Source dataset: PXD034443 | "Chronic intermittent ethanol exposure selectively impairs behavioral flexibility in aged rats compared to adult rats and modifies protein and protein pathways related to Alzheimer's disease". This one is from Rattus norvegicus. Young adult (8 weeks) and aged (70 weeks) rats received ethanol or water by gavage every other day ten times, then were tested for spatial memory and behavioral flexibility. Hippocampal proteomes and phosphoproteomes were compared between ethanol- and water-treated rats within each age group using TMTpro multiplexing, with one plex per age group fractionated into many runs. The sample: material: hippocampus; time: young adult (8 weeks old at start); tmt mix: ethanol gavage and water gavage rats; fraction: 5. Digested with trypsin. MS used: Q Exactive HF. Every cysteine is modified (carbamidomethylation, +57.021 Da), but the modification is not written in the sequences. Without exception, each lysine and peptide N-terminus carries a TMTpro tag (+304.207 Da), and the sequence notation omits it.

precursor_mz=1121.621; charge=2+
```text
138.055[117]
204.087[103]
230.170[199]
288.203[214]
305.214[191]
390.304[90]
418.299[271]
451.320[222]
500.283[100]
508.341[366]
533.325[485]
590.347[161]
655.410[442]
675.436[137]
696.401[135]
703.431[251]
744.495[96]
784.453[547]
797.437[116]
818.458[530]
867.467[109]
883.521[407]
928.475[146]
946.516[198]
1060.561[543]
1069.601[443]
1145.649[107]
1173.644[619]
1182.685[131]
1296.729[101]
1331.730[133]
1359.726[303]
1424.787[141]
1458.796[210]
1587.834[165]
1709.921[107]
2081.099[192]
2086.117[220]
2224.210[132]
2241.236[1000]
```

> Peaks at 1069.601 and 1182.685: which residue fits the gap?
Difference 113.084, in line with leucine or isoleucine (L/I) (residue mass 113.084).

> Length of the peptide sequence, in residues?
Residues: 14.

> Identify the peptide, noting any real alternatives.
LDGIDQNLWVEFGK 99%

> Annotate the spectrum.
305.21 intact tag; 390.30 a1+; 418.30 b1+; 451.32 y1+; 508.34 y2+; 533.33 b2+; 590.35 b3+; 655.41 y3+; 675.44 a4+; 703.43 b4+; 784.45 y4+; 818.46 b5+; 883.52 y5+; 946.52 b6+; 1060.56 b7+; 1069.60 y6+; 1145.65 a8+; 1173.64 b8+; 1182.69 y7+; 1296.73 y8+; 1331.73 a9+; 1359.73 b9+; 1424.79 y9+; 1458.80 b10+; 1587.83 b11+; 1709.92 y12+